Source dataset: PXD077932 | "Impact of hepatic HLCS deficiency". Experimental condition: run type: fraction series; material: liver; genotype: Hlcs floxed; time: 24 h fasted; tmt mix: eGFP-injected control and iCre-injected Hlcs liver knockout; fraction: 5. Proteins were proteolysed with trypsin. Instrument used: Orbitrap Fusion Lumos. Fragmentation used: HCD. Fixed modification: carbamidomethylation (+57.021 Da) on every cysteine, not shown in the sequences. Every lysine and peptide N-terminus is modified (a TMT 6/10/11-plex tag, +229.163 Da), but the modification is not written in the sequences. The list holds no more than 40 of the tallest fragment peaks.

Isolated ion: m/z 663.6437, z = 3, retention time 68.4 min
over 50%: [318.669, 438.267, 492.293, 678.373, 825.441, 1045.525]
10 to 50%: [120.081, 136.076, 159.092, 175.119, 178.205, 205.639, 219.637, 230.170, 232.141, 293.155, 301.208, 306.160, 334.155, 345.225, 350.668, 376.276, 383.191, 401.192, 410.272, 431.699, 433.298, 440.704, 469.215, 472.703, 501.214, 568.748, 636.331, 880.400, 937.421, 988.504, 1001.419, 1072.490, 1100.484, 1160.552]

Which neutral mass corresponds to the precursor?
Taking the proton mass 1.00728 off the m/z and then multiplying by 3 gives 1987.909 Da.

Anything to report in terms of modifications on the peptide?
Yes, modified as follows: oxidation on M3.

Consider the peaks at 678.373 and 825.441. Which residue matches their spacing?
gap=147.068; residue=phenylalanine (F); residue mass=147.068

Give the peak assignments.
678.37 y5; 825.44 y6; 438.27 b2; 492.29 y4; 1045.53 y8; 350.67 b4++; 501.21 b7++; 136.08 imm(Y); 120.08 imm(F); 301.21 b1; 1160.55 y9; 159.09 imm(W); 636.33 b4-CH4SO; 334.16 internal-FW; 410.27 a2; 472.70 b6++; 937.42 b7-CH4SO; 219.64 b2++; 230.17 cleaved tag; 345.23 y3; 175.12 y1; 1001.42 b7; 306.16 internal-FW-CO; 880.40 b6-CH4SO; 988.50 y7; 232.14 y2; 293.16 b3++; 1100.48 b8-CH4SO

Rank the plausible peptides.
AHM[Oxidation]DEDGYFWFLGR
Match confidence: 99%

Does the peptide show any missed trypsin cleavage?
None were missed.

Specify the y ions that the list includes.
y1, y2, y3, y4, y5, y6, y7, y8 and y9.